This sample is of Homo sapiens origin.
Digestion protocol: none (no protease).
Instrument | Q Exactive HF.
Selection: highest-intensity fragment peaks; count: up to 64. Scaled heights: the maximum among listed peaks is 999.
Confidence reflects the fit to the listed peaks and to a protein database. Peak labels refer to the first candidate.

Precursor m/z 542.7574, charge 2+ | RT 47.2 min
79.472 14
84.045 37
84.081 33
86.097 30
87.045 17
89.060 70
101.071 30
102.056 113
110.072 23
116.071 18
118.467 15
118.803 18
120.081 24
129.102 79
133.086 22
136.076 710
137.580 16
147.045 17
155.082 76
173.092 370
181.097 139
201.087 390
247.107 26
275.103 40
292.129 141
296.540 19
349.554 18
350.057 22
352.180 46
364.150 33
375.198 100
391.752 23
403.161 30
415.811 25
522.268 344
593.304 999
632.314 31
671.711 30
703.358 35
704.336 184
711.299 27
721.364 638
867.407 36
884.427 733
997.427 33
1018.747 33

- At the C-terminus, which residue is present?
  Alanine (A).

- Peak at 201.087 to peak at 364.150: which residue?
  The residue matching the gap of 163.063 is tyrosine (Y), residue mass 163.063.

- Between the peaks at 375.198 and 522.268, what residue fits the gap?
  The gap comes to 147.070. The residue that fits is phenylalanine (F), residue mass 147.068.

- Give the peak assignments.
  84.045: E-H2O immonium, 101.071: Q immonium, 102.056: E immonium, 120.081: F immonium, 136.076: Y immonium, 173.092: a2, 201.087: b2, 292.129: int. YQ, 352.180: y6-H2O++, 364.150: b3, 375.198: y3, 522.268: y4, 593.304: y5, 703.358: y6-H2O, 704.336: y6-NH3, 721.364: y6, 867.407: y7-NH3, 884.427: y7

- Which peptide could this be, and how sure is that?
  AEYQAFREA, probability 99%

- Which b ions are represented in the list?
  b2 and b3.

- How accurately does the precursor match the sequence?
  The m/z should be 542.7565 in theory, so the error is +1.6 ppm.

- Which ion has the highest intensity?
  At m/z 593.304: y5, corresponding to the last 5 residues (AFREA), charge 1+.

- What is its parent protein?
  Zinc finger CCCH-type with G patch domain-containing protein (ZGPAT, Q8N5A5), residues 77 to 85.